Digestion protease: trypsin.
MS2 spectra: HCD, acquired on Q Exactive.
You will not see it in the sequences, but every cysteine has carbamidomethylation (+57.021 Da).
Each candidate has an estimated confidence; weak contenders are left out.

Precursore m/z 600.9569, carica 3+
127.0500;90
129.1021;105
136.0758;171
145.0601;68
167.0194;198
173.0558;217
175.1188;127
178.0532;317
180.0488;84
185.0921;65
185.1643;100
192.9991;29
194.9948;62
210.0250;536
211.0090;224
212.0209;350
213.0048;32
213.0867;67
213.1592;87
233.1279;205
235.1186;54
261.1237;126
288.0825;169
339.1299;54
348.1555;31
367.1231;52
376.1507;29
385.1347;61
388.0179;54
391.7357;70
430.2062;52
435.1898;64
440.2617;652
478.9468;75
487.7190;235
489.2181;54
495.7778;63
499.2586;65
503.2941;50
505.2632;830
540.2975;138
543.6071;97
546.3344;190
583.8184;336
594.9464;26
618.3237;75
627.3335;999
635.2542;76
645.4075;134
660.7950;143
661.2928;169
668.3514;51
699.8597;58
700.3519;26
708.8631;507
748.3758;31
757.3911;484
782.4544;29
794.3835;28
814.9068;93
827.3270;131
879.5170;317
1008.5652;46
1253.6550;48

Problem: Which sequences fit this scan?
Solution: GDDPYSSAEPHVSGVKR
Confidence: 99%

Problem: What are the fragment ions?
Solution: 175.1188 (y1 +R) | 546.3344 (y5) | 645.4075 (y6 +V) | 782.4544 (y7 +H) | 391.7357 (y7^2) | 879.5170 (y8 +P) | 440.2617 (y8^2) | 1008.5652 (y9 +E) | 540.2975 (y10^2 +A) | 583.8184 (y11^2 +S) | 1253.6550 (y12 +S) | 627.3335 (y12^2) | 708.8631 (y13^2 +Y) | 757.3911 (y14^2 +P) | 505.2632 (y14^3) | 814.9068 (y15^2 +D) | 543.6071 (y15^3) | 173.0558 (b2 +GD) | 288.0825 (b3 +D) | 385.1347 (b4 +P) | 495.7778 (y9-H2O^2) | 618.3237 (y12-H2O^2) | 699.8597 (y13-H2O^2) | 700.3519 (y13-NH3^2) | 367.1231 (b4-H2O) | 145.0601 (a2) | 594.9464 (prec-H2O^3) | 185.0921 (int(DP-CO)) | 213.0867 (int(DP)) | 233.1279 (int(PY-CO)) | 235.1186 (int(PH)) | 261.1237 (int(PY)) | 348.1555 (int(PYS)) | 376.1507 (int(DPY)) | 435.1898 (int(PYSS)) | 136.0758 (immonium Y)